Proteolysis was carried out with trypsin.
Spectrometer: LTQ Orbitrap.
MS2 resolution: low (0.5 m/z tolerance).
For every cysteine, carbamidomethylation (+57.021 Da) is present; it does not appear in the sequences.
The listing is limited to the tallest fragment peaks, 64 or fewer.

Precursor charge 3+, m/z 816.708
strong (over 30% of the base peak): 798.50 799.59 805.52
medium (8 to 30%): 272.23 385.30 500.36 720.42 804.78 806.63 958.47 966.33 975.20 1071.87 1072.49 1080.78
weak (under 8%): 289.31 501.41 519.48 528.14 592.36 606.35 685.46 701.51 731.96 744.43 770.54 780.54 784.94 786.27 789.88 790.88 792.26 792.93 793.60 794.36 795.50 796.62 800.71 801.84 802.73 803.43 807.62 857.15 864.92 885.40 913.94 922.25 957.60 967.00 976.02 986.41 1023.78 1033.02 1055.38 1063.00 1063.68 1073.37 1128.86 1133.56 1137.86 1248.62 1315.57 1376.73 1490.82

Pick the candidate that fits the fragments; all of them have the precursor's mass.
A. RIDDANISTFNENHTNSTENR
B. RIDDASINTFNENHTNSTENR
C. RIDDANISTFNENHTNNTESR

Selected: A, RIDDANISTFNENHTNSTENR. Ion types: b and y; matched: 22 for A, 20 for B and 19 for C.

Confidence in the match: almost certain
Annotation:
805.52 b14-18^2+
798.50 b7
975.20 y17^2+
500.36 b4
272.23 y2-17
1080.78 b19^2+
966.33 y17-18^2+ or y17-17^2+
720.42 y6
1072.49 y9
1071.87 b19-18^2+ or b19-17^2+
958.47 y8
385.30 b3
685.46 b6
1376.73 b12
289.31 y2
780.54 b7-18
803.43 y7-18
606.35 y5
922.25 b16^2+
1490.82 b13
1133.56 b10
1073.37 y9 M+1
864.92 b15^2+
731.96 y12^2+
592.36 y10-18^2+
770.54 a7
1315.57 y11
885.40 b8